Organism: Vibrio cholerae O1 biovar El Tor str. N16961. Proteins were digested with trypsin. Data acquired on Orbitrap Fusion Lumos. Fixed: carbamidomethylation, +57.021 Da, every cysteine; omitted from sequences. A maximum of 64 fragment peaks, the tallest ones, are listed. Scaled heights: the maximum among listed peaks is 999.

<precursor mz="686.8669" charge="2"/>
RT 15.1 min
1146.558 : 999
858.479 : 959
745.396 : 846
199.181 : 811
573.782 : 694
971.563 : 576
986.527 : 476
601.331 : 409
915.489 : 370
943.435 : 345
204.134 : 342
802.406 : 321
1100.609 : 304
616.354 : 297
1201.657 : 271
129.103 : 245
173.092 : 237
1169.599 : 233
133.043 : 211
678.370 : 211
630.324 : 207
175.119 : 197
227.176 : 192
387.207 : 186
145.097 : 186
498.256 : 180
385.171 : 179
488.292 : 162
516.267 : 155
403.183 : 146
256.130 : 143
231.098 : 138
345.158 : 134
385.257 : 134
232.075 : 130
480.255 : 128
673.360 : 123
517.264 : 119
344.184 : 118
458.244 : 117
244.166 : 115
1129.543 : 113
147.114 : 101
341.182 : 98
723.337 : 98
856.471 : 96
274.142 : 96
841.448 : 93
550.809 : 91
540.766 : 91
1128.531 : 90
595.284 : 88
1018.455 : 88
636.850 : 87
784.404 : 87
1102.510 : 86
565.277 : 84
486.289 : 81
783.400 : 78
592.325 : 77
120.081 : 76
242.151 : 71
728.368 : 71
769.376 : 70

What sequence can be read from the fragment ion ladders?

The precursor at m/z 686.8669, charge 2+, has a neutral mass of 1371.719 Da.

y series, read from the C-terminus, starting from water plus a proton (19.018):
y1 147.114: +128.096 = K
y2 204.134: +57.020 = G
y? 517.264: +313.130 = a stretch that the mass alone does not identify
y? 673.360: +156.096 = R
y? 802.406: +129.046 = E
y? 915.489: +113.083 = L/I
y? 986.527: +71.038 = A
y? 1146.558: +160.031 = C(+57.02)
The last y ion falls 226.17 short of MH+, which corresponds to tentatively L/I + L/I

The b ions, taken from the N-terminus, build up from a proton (1.007):
b2 227.176: +226.169 = tentatively L/I + L/I
b3 387.207: +160.031 = C(+57.02)
b4 458.244: +71.037 = A
b? 856.471: +398.227 = a stretch that the mass alone does not identify
b? 1169.599: +313.128 = a stretch that the mass alone does not identify
Interval from the last b ion to the full peptide (MH+ less H2O): 185.12 = a gap (could be G + K, in either order)

That gives (226.169 Da)CALER(313.128 Da)GK; these steps do not settle the rest. Any L could be I.

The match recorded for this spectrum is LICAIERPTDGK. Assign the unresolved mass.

LI weighs 226.168, for the gap of 226.169.
PTD weighs 313.127, for the gap of 313.128.
The peptide's calculated mass is 1371.718 Da.

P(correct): 0.99
Annotation: 129.103 y1-H2O | 133.043 immonium C(cam) | 147.114 y1 | 199.181 a2 | 204.134 y2 | 227.176 b2 | 232.075 internal CA | 345.158 internal ICA | 387.207 b3 | 403.183 y4-NH3 | 458.244 b4 | 517.264 y5 | 573.782 y10(2+) | 630.324 y11(2+) | 673.360 y6 | 802.406 y7 | 856.471 b7 | 915.489 y8 | 986.527 y9 | 1129.543 y10-NH3 | 1146.558 y10 | 1169.599 b10
Probably co-isolated: TATELIEQANKR [z=2] - 173.092 b2 | 175.119 y1 | 274.142 b3 | 488.292 y4 | 516.267 b5 | 616.354 y5 | 745.396 y6 | 858.479 y7 | 971.563 y8 | 1100.609 y9 | 1201.657 y10